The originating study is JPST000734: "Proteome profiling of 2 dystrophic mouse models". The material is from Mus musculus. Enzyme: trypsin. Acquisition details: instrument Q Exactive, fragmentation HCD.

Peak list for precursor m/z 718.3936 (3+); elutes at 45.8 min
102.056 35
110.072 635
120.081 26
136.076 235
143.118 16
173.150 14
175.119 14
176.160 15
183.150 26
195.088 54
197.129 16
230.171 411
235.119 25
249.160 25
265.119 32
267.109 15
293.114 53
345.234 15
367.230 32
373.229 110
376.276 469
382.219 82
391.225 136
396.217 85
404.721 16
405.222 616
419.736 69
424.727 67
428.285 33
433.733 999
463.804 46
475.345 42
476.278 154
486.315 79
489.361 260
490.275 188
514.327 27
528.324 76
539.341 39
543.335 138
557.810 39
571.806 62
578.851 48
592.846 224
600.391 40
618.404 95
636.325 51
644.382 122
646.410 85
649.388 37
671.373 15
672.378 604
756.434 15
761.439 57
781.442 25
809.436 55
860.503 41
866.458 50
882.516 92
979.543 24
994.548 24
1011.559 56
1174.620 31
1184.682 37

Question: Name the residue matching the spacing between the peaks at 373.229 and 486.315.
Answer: The residue mass of leucine or isoleucine (L/I) is 113.084, which matches the gap of 113.086.

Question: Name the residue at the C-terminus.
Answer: K, lysine.

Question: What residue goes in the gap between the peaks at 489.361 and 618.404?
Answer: Measured gap 129.043 versus residue mass 129.043: a match to glutamate (E).

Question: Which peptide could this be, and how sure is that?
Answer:
* (tmt)-E(me)LGEHGLYEYTELK(tmt): highly likely, 90%

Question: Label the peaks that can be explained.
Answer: [(376.276, "y(1)"), (489.361, "y(2)"), (618.404, "y(3)"), (882.516, "y(5)"), (1011.559, "y(6)"), (1174.620, "y(7)"), (373.229, "b(1)"), (486.315, "b(2)"), (543.335, "b(3)"), (672.378, "b(4)"), (809.436, "b(5)"), (405.222, "b(5)++"), (866.458, "b(6)"), (433.733, "b(6)++"), (979.543, "b(7)"), (490.275, "b(7)++"), (571.806, "b(8)++"), (636.325, "b(9)++"), (600.391, "y(3)-H2O"), (396.217, "b(5)-H2O++"), (424.727, "b(6)-H2O++"), (345.234, "a(1)"), (644.382, "a(4)"), (781.442, "a(5)"), (195.088, "internal HG"), (265.119, "internal YT"), (267.109, "internal EH"), (293.114, "internal YE"), (102.056, "imm. E"), (110.072, "imm. H"), (136.076, "imm. Y"), (230.171, "whole tag")]

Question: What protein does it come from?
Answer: Aldehyde dehydrogenase 1A1 (Aldh1a1, P24549), residues 477 to 490 (not unique: other genes encoding it, 1).

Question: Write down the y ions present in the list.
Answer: y1, y2, y3, y5, y6 and y7.

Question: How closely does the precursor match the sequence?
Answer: The computed m/z is 718.3892; the error is therefore +6.1 ppm.

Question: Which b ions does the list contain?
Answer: b1, b2, b3, b4, b5, b6, b7, b8 and b9.